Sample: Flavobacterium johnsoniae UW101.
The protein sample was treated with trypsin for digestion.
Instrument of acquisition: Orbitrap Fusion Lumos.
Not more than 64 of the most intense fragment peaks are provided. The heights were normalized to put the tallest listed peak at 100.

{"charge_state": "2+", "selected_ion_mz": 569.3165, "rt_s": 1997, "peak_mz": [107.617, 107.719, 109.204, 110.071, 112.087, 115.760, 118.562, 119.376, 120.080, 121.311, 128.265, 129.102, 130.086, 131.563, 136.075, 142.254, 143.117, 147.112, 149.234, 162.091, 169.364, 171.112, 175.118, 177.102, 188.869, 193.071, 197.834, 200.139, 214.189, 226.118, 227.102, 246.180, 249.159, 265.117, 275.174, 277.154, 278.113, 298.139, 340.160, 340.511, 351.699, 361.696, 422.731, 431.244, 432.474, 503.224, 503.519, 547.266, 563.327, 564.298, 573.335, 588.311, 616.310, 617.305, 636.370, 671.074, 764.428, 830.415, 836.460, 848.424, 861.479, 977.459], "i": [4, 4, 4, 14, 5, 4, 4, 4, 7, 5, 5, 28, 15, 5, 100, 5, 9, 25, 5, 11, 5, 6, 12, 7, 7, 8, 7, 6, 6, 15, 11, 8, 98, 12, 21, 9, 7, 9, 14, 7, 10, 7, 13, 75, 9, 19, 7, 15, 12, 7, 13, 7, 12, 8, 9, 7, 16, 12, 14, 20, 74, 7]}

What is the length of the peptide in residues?
9 residues long.

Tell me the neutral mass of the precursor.
1136.618 Da, from (m/z − 1.00728) × 2.

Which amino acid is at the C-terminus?
Lysine, i.e. K.

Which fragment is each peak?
{"y(1)+ +K": 147.112, "y(2)+ +V": 246.180, "y(5)+ +NYL": 636.370, "y(6)+ +Q": 764.428, "y(7)+ +P": 861.479, "y(7)++": 431.244, "b(2)+ +YI": 277.154, "b(5)+ +PQN": 616.310, "y(1)-H2O+": 129.102, "y(1)-NH3+": 130.086, "y(7)-NH3++": 422.731, "a(2)+": 249.159, "a(5)+": 588.311, "internal PQ": 226.118, "internal NY": 278.113, "internal PQN": 340.160, "internal PQNY": 503.224, "imm Y": 136.075}

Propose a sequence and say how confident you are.
#1 YIPQNYLVK 99%

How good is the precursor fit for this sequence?
The calculated m/z comes out at 569.3188, for an error of -4.0 ppm.

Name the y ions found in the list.
y1, y2, y5, y6 and y7.

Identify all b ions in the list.
b2 and b5.

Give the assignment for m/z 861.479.
What appears at m/z 861.479 is y(7)+, namely the last 7 residues (PQNYLVK), charge 1+.